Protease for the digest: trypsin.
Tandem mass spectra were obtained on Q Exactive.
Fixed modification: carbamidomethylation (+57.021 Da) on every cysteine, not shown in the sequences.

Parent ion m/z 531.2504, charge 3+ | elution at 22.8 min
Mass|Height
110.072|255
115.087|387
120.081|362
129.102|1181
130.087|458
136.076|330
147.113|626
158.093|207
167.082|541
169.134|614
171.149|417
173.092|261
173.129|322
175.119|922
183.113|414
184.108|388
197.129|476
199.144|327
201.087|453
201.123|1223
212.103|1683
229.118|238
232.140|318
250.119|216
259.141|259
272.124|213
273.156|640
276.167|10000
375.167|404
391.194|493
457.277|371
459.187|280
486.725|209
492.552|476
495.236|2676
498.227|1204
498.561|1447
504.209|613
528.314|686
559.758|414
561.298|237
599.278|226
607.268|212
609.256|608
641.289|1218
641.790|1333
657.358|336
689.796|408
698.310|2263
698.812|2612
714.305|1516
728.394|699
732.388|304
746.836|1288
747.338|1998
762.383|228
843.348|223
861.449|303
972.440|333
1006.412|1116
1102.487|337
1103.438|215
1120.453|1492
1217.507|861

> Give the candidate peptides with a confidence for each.
VPNYEPRETDDTR (0.99)

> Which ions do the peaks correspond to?
276.167 = y2 | 495.236 = y8++ | 698.812 = y11++ M+1 | 698.310 = y11++ | 747.338 = y12++ M+1 | 212.103 = int. PN | 714.305 = int. PRETDD | 498.561 = y12+++ M+1 | 641.790 = y10++ M+1 | 746.836 = y12++ | 641.289 = y10++ | 498.227 = y12+++ | 175.119 = y1 | 169.134 = a2 | 504.209 = int. PNYE | 391.194 = y3 | 197.129 = b2 | 559.758 = y9++ | 689.796 = y11-NH3++ | 375.167 = int. PNY | 184.108 = int. PN-CO | 972.440 = y8-NH3 | 136.076 = Y immonium | 259.141 = y2-NH3 | 599.278 = int. PRETD | 607.268 = y5 | 486.725 = y8-NH3++ | 158.093 = y1-NH3